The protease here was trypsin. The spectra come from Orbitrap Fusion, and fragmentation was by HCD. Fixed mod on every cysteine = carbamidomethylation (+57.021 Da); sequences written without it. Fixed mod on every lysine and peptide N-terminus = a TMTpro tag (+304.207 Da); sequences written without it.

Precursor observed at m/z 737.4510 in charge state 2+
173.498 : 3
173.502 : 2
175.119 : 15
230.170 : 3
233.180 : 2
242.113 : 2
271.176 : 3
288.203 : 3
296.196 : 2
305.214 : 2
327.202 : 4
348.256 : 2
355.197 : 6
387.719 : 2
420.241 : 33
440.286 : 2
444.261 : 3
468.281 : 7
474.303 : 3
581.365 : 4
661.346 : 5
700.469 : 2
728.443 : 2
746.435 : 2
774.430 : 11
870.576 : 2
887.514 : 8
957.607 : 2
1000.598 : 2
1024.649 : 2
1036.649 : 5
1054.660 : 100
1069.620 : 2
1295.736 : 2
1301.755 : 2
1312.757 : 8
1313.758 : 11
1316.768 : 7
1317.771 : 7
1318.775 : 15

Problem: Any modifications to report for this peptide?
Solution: None.

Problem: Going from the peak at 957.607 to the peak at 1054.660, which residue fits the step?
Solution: A gap of 97.053 fits proline (P), residue mass 97.053.

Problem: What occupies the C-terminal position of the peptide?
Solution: Arginine (R).

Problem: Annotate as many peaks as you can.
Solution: y(1) +R 175.119; y(2) +I 288.203; y(4) +SV 474.303; y(6) +LI 700.469; y(8) +GL 870.576; y(9) +S 957.607; y(10) +P 1054.660; b(1) +D 420.241; b(4) +PSG 661.346; b(5) +L 774.430; b(6) +L 887.514; b(7) +I 1000.598; y(2)-17 271.176; y(10)-18 1036.649; b(8)-18 1069.620; a(5) 746.435; precursor-18^2 728.443; int. PSG 242.113; int. PSGL 355.197; int. PSGLL 468.281; int. PSGLLI 581.365; whole tag 305.214

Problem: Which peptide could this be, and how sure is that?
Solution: DPSGLLISVIR (confidence 0.99)

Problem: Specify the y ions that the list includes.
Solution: y1, y2, y4, y6, y8, y9 and y10.